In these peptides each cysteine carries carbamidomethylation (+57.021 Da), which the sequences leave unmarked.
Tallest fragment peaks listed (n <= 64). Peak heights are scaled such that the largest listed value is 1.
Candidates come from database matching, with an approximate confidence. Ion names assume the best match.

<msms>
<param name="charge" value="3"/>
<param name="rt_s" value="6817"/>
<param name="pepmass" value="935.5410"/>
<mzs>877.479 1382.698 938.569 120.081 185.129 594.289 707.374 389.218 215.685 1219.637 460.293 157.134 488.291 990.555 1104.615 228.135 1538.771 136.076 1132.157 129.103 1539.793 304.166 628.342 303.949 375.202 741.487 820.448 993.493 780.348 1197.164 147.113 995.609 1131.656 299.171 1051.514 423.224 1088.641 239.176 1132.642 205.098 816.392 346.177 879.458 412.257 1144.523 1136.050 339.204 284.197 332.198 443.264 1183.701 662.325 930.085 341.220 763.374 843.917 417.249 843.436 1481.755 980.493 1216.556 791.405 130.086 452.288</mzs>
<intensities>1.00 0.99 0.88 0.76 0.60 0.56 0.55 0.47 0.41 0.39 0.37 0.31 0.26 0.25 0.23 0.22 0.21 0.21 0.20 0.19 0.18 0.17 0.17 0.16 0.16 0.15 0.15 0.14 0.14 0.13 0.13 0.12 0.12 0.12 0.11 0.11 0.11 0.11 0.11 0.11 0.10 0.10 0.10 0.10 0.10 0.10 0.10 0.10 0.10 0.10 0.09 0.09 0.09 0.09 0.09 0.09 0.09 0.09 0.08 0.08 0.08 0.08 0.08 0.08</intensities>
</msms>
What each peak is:
147.11: y_1
741.49: y_7
1183.70: y_11
938.57: y_17(2+)
1131.66: y_21(2+)
185.13: b_2
284.20: b_3
412.26: b_4
816.39: b_8
129.10: y_1-H2O
130.09: y_1-NH3
157.13: a_2
299.17: internal-AVQ
339.20: internal-IPQ
452.29: internal-IPQL
1132.16: y_21(2+) M+1
Assignment: IAVQMSDAIPQLIQLDQAKPLATVLK (90%)
Modifications: none; Theoretical neutral mass: 2803.5881 Da; Precursor mass error: +4.6 ppm; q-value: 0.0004; Precursor neutral mass: 2803.601 Da; Order taken from the database: I1-A2, S6-A8, P10-L15, D16-K19, P20-L25
Probably mixed in: ALFGVYDNIGILGNFEK [z=2] - b_3 332.20, b_4 389.22, y_3 423.22, b_5 488.29, y_5 594.29, y_6 707.37, y_8 877.48, y_11 1219.64, y_12 1382.70, y_13 1481.76

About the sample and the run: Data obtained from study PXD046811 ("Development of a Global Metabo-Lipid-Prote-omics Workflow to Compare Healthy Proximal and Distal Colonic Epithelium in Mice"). The analysed material came from Mus musculus. Sample details: genotype: wild type; health: healthy. Proteins were proteolysed with trypsin. The fragmentation method was HCD, and the measurements were made on Q Exactive HF-X.